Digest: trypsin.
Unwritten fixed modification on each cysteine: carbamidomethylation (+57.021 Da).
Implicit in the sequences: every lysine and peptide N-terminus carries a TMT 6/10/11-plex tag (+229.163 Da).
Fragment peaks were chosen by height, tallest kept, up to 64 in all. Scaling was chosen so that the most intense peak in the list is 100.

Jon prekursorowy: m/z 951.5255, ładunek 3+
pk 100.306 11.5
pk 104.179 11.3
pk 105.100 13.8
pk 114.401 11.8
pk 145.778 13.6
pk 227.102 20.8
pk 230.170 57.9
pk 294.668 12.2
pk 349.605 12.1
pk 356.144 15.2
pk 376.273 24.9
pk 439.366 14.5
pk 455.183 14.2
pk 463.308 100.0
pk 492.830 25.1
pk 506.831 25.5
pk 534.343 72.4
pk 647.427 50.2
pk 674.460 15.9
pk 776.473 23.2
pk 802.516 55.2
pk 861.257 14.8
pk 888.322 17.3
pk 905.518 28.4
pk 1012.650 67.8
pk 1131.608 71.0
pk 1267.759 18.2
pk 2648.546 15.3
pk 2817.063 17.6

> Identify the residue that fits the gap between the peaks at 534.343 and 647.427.
gap=113.084; residue=leucine or isoleucine (L/I); residue mass=113.084

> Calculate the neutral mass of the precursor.
Applying (m/z − 1.00728) × 3 yields 2851.555 Da.

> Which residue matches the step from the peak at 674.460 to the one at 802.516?
The distance between the peaks is 128.056, which fits the residue mass of glutamine (Q), 128.059.

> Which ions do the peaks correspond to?
463.308 is y2 | 534.343 is y3 | 1131.608 is y8 | 1012.650 is b5 | 230.170 is intact tag | 802.516 is b3 | 647.427 is y4 | 905.518 is y6 | 506.831 is b5(2+) | 376.273 is y1 | 776.473 is y5 | 227.102 is int(PE) | 1267.759 is b8 | 674.460 is b2 | 356.144 is int(PEE)

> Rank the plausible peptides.
SKQPLPSAPENNPEEELASK [firm]

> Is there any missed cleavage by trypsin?
Total missed: 1 (after K2).